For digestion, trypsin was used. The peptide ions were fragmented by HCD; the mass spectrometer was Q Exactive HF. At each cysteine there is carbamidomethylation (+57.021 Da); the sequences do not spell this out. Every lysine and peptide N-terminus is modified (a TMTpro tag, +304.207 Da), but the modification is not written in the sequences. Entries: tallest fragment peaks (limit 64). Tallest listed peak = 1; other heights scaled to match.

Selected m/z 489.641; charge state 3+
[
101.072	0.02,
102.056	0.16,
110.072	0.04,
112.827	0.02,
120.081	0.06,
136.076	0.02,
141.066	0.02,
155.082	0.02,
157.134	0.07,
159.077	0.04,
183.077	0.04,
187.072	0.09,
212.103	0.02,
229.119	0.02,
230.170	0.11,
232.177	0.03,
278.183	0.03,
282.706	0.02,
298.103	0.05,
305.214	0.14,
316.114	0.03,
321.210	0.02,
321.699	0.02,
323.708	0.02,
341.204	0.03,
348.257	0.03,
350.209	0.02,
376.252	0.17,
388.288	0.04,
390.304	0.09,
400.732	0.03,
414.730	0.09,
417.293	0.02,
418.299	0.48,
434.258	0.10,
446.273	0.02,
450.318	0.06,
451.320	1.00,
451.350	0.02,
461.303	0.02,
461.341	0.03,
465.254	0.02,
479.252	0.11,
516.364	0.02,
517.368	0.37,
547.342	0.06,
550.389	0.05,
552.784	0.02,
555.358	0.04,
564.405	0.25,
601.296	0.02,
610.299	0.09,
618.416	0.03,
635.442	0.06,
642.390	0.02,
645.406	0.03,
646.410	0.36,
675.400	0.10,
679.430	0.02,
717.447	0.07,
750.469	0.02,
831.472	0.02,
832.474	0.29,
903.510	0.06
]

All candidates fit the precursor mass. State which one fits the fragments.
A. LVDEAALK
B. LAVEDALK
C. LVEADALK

C (LVEADALK). The counts of b and y ions that match are 8 for A, 9 for B and 11 for C.

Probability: 0.99
Fragment assignments: imm(E) at 102.056, int(AD-CO) at 159.077, int(AD) at 187.072, int(VE) at 229.119, y2++ at 282.706, int(EAD-H2O) at 298.103, intact tag at 305.214, int(EAD) at 316.114, a1+ at 390.304, b1+ at 418.299, y1+ at 451.320, b2+ at 517.368, y2+ at 564.405, a3+ at 618.416, y3+ at 635.442, b3+ at 646.410, b4+ at 717.447, y4+ at 750.469, b5+ at 832.474, b6+ at 903.510